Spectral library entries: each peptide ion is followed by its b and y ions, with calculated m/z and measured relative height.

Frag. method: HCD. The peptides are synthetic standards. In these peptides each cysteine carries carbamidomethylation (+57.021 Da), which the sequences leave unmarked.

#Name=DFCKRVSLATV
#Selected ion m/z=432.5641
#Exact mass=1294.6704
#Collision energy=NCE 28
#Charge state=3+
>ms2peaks
	118.086, 100 = y1+
	219.134, 29 = y2+
	263.103, 68 = b2+
	423.133, 6 = b3+
	447.219, 4 = b7++
	503.761, 22 = b8++
	539.279, 40 = b9++
	589.803, 23 = b10++
	806.398, 5 = b6+
	1077.551, 4 = b9+

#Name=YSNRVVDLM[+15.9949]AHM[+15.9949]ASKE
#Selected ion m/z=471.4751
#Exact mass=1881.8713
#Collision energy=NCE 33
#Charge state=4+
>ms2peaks
	148.060, 100 = y1+
	251.103, 17 = b2+
	261.127, 23 = b4++
	276.155, 27 = y2+
	310.661, 11 = b5++
	359.663, 14 = y6++
	363.187, 17 = y3+
	395.182, 10 = y7++
	417.709, 3 = b7++
	434.225, 20 = y4+
	468.699, 13 = y8++
	506.918, 2 = y13+++
	521.247, 29 = b4+
	525.241, 26 = y9++
	544.933, 21 = y14+++
	573.943, 89 = y15+++
	581.260, 17 = y5+
	582.755, 22 = y10++
	620.315, 22 = b5+
	632.289, 7 = y11++
	681.823, 13 = y12++
	718.319, 12 = y6+
	789.356, 17 = y7+
	834.410, 8 = b7+
	936.391, 4 = y8+
	947.495, 2 = b8+

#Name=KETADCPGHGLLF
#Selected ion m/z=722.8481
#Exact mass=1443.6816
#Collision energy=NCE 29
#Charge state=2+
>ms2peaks
	166.086, 4 = y1+
	258.145, 10 = b2+
	279.170, 16 = y2+
	359.193, 5 = b3+
	392.254, 1 = y3+
	430.230, 4 = b4+
	449.276, 1 = y4+
	498.714, 20 = b9++
	527.225, 97 = b10++
	545.257, 15 = b5+
	583.767, 100 = b11++
	586.335, 6 = y5+
	594.279, 1 = y11++
	640.309, 62 = b12++
	643.356, 2 = y6+
	705.287, 8 = b6+
	740.409, 14 = y7+
	802.340, 1 = b7+
	859.361, 4 = b8+
	900.440, 7 = y8+
	996.420, 7 = b9+
	1015.467, 3 = y9+
	1053.442, 3 = b10+
	1086.504, 3 = y10+
	1166.526, 3 = b11+
	1187.551, 7 = y11+
	1316.594, 1 = y12+

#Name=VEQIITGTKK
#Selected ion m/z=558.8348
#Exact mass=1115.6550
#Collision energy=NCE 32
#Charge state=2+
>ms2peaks
	147.113, 13 = y1+
	229.118, 82 = b2+
	267.666, 1 = y5++
	275.208, 11 = y2+
	324.208, 3 = y6++
	357.177, 87 = b3+
	376.255, 5 = y3+
	380.750, 2 = y7++
	433.277, 29 = y4+
	444.779, 28 = y8++
	470.261, 20 = b4+
	509.301, 30 = y9++
	534.325, 74 = y5+
	583.345, 3 = b5+
	647.409, 100 = y6+
	684.393, 1 = b6+
	741.414, 1 = b7+
	760.493, 69 = y7+
	842.462, 1 = b8+
	888.551, 69 = y8+
	1017.594, 17 = y9+